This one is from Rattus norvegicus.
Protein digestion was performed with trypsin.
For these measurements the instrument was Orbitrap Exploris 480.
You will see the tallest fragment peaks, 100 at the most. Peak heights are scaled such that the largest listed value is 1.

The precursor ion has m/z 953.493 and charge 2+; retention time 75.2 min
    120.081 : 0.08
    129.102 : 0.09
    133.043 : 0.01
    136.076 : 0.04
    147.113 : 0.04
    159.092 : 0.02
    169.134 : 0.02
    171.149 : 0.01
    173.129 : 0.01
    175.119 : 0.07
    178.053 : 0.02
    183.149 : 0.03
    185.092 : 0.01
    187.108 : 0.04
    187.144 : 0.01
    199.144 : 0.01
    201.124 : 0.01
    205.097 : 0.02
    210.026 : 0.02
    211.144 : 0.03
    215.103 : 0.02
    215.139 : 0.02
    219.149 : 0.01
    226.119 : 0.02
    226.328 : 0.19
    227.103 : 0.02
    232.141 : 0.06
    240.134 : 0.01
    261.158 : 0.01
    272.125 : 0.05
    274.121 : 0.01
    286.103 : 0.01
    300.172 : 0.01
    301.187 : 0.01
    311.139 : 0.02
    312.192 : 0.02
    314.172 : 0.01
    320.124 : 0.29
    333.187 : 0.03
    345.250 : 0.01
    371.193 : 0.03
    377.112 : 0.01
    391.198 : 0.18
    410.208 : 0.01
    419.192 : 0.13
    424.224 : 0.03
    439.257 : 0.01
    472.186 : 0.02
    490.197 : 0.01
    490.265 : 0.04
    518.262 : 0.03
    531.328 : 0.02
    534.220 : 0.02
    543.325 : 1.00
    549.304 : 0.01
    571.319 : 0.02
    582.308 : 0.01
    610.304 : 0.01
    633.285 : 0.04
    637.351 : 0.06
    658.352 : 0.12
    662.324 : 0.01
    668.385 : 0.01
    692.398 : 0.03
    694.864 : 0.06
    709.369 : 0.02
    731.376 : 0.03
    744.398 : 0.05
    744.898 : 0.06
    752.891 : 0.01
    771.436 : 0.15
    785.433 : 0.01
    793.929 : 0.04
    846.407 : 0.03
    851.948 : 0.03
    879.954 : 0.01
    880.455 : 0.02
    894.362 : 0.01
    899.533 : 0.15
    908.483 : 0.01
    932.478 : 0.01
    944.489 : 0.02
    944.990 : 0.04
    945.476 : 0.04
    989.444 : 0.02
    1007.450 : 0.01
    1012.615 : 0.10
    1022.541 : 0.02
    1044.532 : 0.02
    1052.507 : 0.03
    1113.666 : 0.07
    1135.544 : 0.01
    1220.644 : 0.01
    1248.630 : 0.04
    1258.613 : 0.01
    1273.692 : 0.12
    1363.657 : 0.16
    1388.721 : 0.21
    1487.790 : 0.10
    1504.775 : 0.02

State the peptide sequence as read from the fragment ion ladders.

Precursor: m/z 953.493; charge: 2+; neutral mass: 1904.971 Da.

y ladder as read from the C-terminus, with water plus a proton (19.018) as the base:
y1 175.119: +156.101 = R
y2 232.141: +57.022 = G
y3 333.187: +101.046 = T
y5 543.325: +210.138 = a gap that may be L/I + P (this step gives no order)
y6 658.352: +115.027 = D
y7 771.436: +113.084 = L/I
y8 899.533: +128.097 = K
y9 1012.615: +113.082 = L/I
y10 1113.666: +101.051 = T
y11 1273.692: +160.026 = C(+57.02)
y12 1388.721: +115.029 = D
y13 1487.790: +99.069 = V
Taking the last y ion from MH+ leaves 418.19 = residues left unassigned

The b-ion series, read from the N-terminus, with a start of 1.007 (one proton):
b2 205.097: +204.090 = a gap that may be F + G (this step gives no order)
b3 320.124: +115.027 = D
b4 419.192: +99.068 = V
b5 518.262: +99.070 = V
b6 633.285: +115.023 = D
b8 894.362: +261.077 = a gap that may be C(+57.02) + T, or M(+15.99) + N (this step gives no order)
b9 1007.450: +113.088 = L/I
b10 1135.544: +128.094 = K
b11 1248.630: +113.086 = L/I
b12 1363.657: +115.027 = D

Result: [204.090 Da]DVVDC(cam)TLKLD[210.138 Da]TGR, incomplete where a mass is shown. Mass does not tell L from I, so L stands for either.

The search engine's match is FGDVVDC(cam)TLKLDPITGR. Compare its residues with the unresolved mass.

204.090 Da is FG, whose residues add up to 204.090.
210.138 Da is PI, whose residues add up to 210.137.
Peptide mass: 1904.967 Da (calculated).

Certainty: 0.99
Peak annotations: 543.325 is y5, 320.124 is b3, 1388.721 is y12, 391.198 is a4, 1363.657 is b12, 899.533 is y8, 771.436 is y7, 419.192 is b4, 1273.692 is y11, 658.352 is y6, 1012.615 is y9, 1487.790 is y13, 120.081 is imm F, 1113.666 is y10, 175.119 is y1, 637.351 is y11^2, 694.864 is y12^2, 744.898 is y13^2 13C, 232.141 is y2, 744.398 is y13^2, 272.125 is int GDV, 490.265 is a5, 187.108 is int DV-28, 1248.630 is b11, 633.285 is b6, 793.929 is y14^2, 944.990 is parent-18^2 13C, 333.187 is y3, 371.193 is int GDVV, 518.262 is b5, 211.144 is int PI, 183.149 is int PI-28, 944.489 is parent-18^2, 205.097 is b2, 215.103 is int DV, 312.192 is int PIT, 989.444 is b9-18, 215.139 is int TL, 880.455 is y16^2 13C, 171.149 is int VV-28, 314.172 is int DVV, 377.112 is int DC(cam)T, 439.257 is int LDPI, 490.197 is int DC(cam)TL, 187.144 is int TL-28, 894.362 is b8, 1007.450 is b9, 1135.544 is b10, 133.043 is imm C(cam), 199.144 is int VV, 879.954 is y16^2